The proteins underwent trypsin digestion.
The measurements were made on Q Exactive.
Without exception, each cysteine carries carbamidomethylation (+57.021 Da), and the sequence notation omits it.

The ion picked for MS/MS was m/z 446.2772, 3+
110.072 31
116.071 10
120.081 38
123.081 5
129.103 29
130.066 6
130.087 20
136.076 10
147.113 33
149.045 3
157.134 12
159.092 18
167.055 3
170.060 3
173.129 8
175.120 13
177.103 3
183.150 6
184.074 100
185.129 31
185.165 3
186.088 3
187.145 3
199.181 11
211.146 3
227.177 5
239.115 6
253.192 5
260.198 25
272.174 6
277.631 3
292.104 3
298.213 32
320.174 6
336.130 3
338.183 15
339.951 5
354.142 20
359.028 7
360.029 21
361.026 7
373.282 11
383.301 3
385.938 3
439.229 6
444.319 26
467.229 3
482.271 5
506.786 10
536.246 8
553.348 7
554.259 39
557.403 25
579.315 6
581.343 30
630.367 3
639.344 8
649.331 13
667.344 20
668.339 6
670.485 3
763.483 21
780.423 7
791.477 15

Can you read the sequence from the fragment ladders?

Converting the precursor at m/z 446.2772 (3+) to neutral mass gives 1335.810 Da.

y series read C-terminus first; origin at water plus a proton (19.018):
y1 147.113: +128.095 = K
y2 260.198: +113.085 = L/I
y3 373.282: +113.084 = L/I
y4 444.319: +71.037 = A
y5 557.403: +113.084 = L/I
y6 670.485: +113.082 = L/I
How far from the last y ion to MH+? 666.33 = a gap of unknown composition

b series, reading in from the N-terminus, initial value a proton (1.007):
b ion 338.183: +337.176 = a gap of unknown composition
b ion 439.229: +101.046 = T
b ion 554.259: +115.030 = D
b ion 667.344: +113.085 = L/I
b ion 780.423: +113.079 = L/I

Partial sequence: <337.176>TDLLLALLK. I and L are not distinguished.

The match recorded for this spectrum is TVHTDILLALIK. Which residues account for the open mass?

TVH accounts for the 337.176 gap (calc. 337.175).
The peptide's calculated mass is 1335.813 Da.

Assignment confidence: 99%
Fragment ions: 110.07 [immonium H]; 129.10 [y1-H2O]; 130.09 [y1-NH3]; 147.11 [y1]; 173.13 [a2]; 187.15 [y3++]; 260.20 [y2]; 277.63 [b5++]; 298.21 [int LLA]; 320.17 [b3-H2O]; 336.13 [int HTD-H2O]; 338.18 [b3]; 354.14 [int HTD]; 373.28 [y3]; 439.23 [b4]; 444.32 [y4]; 467.23 [int HTDI]; 536.25 [b5-H2O]; 554.26 [b5]; 557.40 [y5]; 639.34 [a6]; 649.33 [b6-H2O]; 667.34 [b6]; 670.49 [y6]; 780.42 [b7]